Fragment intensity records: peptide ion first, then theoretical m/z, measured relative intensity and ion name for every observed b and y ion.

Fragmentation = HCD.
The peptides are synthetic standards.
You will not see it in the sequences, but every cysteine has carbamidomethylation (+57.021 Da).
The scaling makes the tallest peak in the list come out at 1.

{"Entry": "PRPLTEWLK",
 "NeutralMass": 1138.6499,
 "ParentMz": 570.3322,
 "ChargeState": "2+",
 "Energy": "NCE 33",
 "mass": [147.11,254.16,260.20,338.69,347.70,440.74,443.76,446.28,464.30,497.28,521.81,565.35,575.32,676.37,694.39,880.47,886.50,993.55],
 "i": [0.79,0.45,0.39,0.03,0.06,0.25,0.02,0.17,0.05,0.09,0.03,0.07,0.04,0.05,1.00,0.93,0.31,0.61],
 "ann": ["y1","b2","y2","y5²⁺","b6²⁺","b7²⁺","y7²⁺","y3","b4","b8²⁺","y8²⁺","b5","y4","y5","b6","b7","y7","b8"]}

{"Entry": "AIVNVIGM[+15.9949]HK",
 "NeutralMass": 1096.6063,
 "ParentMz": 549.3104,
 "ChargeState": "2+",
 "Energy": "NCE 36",
 "mass": [147.11,185.13,284.17,284.20,398.24,407.72,431.21,457.25,488.23,497.31,601.31,700.38,814.42,913.49],
 "i": [0.11,1.00,0.38,0.10,0.18,0.03,0.09,0.09,0.50,0.07,0.74,0.30,0.46,0.27],
 "ann": ["y1","b2","y2","b3","b4","y7²⁺","y3","y8²⁺","y4","b5","y5","y6","y7","y8"]}

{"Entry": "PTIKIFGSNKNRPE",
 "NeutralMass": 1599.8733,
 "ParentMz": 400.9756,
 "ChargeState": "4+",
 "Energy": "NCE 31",
 "mass": [148.06,199.11,220.65,245.11,277.19,312.19,322.18,350.18,379.20,400.90,401.21,422.72,430.57,440.29,451.23,452.93,468.26,501.95,515.26,524.76,553.37,581.30,643.35,645.35,701.89,757.40,844.43,901.45,1048.52,1161.60],
 "i": [0.08,0.25,0.03,0.26,0.09,0.11,0.09,0.02,0.08,0.06,0.60,0.10,0.09,0.15,0.59,0.04,0.07,0.28,0.92,1.00,0.04,0.39,0.15,0.66,0.04,0.08,0.04,0.12,0.09,0.02],
 "ann": ["y1","b2","b4²⁺","y2","b5²⁺","b3","y5²⁺","y9³⁺","y6²⁺","b11³⁺","y3","y7²⁺","y11³⁺","b4","y8²⁺","b12³⁺","y12³⁺","y13³⁺","y4","y9²⁺","b5","y10²⁺","y5","y11²⁺","y12²⁺","y6","y7","y8","y9","y10"]}

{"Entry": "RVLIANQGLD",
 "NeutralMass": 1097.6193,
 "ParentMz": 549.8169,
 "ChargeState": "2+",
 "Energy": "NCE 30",
 "mass": [134.04,247.13,256.18,277.19,304.15,334.22,369.26,398.25,426.76,432.21,482.34,546.25,553.38,617.29,667.42,730.37,795.48,852.51,965.59],
 "i": [0.06,0.15,0.03,0.05,0.04,0.14,0.11,0.24,0.64,0.05,0.40,0.02,0.28,0.02,0.25,0.01,0.22,1.00,0.02],
 "ann": ["y1","y2","b2","b5²⁺","y3","b6²⁺","b3","b7²⁺","b8²⁺","y4","b4","y5","b5","y6","b6","y7","b7","b8","b9"]}

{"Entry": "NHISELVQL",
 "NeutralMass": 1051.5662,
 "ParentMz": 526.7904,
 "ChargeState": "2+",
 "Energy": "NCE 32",
 "mass": [132.10,252.11,260.16,347.68,359.23,365.19,397.21,452.23,581.27,694.35,793.42,921.48],
 "i": [0.28,0.44,0.16,0.01,0.01,0.36,0.01,0.08,0.54,1.00,0.30,0.04],
 "ann": ["y1","b2","y2","b6²⁺","y3","b3","b7²⁺","b4","b5","b6","b7","b8"]}

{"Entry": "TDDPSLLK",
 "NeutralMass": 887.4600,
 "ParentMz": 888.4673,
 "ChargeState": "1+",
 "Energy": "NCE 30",
 "mass": [147.11,260.20,332.11,373.28,460.31,516.19,557.37,629.28,672.39,742.36],
 "i": [0.06,0.11,0.14,0.11,0.06,0.10,1.00,0.24,0.14,0.14],
 "ann": ["y1","y2","b3","y3","y4","b5","y5","b6","y6","b7"]}

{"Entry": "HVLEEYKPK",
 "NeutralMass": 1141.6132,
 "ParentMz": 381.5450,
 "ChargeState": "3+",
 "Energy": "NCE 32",
 "mass": [147.11,237.13,244.17,268.17,350.22,372.26,479.26,535.32,608.30,664.37,771.37,793.41,906.49],
 "i": [0.20,0.85,1.00,0.10,0.45,0.21,0.33,0.13,0.15,0.07,0.04,0.06,0.01],
 "ann": ["y1","b2","y2","y4²⁺","b3","y3","b4","y4","b5","y5","b6","y6","y7"]}

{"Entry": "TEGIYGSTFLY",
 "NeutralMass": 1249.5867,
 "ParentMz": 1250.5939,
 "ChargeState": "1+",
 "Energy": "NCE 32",
 "mass": [182.08,231.10,288.12,295.17,401.20,442.23,564.27,621.29,708.32,809.37,850.40,956.44],
 "i": [0.05,0.32,1.00,0.16,0.44,0.08,0.23,0.15,0.14,0.10,0.08,0.12],
 "ann": ["y1","b2","b3","y2","b4","y3","b5","b6","b7","b8","y7","b9"]}

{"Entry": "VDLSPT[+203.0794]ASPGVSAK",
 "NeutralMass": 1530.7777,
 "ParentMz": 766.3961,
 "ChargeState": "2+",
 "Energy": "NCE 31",
 "mass": [215.10,305.18,328.19,415.22,558.32,645.36,716.39,1117.57,1204.61],
 "i": [0.42,0.15,0.41,0.36,1.00,0.46,0.20,0.68,0.10],
 "ann": ["b2","y3","b3","b4","y6","y7","y8","y10","y11"]}